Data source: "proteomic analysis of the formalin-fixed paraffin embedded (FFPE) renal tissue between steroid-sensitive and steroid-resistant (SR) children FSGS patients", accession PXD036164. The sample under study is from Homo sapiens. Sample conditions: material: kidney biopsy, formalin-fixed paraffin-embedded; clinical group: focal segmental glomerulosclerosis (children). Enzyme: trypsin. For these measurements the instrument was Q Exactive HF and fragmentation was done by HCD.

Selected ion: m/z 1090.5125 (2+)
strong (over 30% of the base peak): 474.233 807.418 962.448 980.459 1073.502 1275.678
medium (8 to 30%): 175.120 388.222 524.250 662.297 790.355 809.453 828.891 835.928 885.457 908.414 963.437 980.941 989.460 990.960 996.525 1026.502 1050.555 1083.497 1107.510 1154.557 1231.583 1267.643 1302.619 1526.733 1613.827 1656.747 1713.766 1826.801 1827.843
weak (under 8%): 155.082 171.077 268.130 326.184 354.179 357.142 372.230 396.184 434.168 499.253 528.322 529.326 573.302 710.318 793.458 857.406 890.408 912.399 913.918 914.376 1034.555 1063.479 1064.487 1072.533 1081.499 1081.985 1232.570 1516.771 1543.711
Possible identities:
#1 GAAGPP[Oxidation]GP[Oxidation]P[Oxidation]GAAGTP[Oxidation]GLQGMP[Oxidation]GER - 0.75
Assigned peaks: internal-GP 155.082, internal-P[Oxidation]G 171.077, y1 175.120, internal-GPP[Oxidation] 268.130, a5 326.184, b5 354.179, y4 474.233, b7 524.250, y6 662.297, y7 790.355, y17(2+) 828.891, y18(2+) 857.406, y19(2+) 913.918, y20(2+) 962.448, y21(2+) 990.960, y10 1073.502, precursor-H2O(2+) 1081.499, precursor-NH3(2+) 1081.985, b14 1107.510, y12 1231.583, y13 1302.619, y16 1543.711